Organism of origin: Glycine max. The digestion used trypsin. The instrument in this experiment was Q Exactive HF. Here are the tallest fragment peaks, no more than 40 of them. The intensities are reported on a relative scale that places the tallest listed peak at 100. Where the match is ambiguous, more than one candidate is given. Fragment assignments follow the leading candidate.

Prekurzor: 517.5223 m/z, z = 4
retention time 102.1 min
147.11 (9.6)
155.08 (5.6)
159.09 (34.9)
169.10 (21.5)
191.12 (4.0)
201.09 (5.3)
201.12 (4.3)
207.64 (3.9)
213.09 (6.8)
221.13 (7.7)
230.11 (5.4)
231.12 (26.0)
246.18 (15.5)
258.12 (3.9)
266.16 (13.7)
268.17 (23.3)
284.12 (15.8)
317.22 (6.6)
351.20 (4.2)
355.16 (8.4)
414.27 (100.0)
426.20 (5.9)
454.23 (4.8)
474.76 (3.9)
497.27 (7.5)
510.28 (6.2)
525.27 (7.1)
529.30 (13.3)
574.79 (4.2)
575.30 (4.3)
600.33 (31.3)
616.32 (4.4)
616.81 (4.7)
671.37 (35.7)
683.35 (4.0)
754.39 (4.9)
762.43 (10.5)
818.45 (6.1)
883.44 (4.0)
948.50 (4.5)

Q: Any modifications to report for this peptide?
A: No, there is none to report.

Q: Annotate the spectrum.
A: y1+ +K 147.11, y2+ +V 246.18, y3+ +A 317.22, y4+ +P 414.27, y4++ 207.64, y5+ +D 529.30, y6+ +A 600.33, y7+ +A 671.37, y8+ +F 818.45, b2+ +KH 266.16, b7+ 762.43, b8+ +W 948.50, b8++ 474.76, b9++ +A 510.28, b10++ +E 574.79, b11-H2O++ 616.32, int. PG 155.08, int. PA 169.10, int. AE 201.09, int. DP 213.09, int. WA 258.12, int. PGL 268.17, int. ADP 284.12, int. AADP 355.16, int. PGLTQ 497.27, int. PGLTQW 683.35, immonium W 159.09, b10++ 13C 575.30, b11-H2O++ 13C 616.81

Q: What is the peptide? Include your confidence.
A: KHPGLTQWAETFAADPAVK
Certainty: 99%
Also possible: none

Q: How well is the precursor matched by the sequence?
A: The calculated m/z equals 517.5219; accordingly, the error equals +0.8 ppm.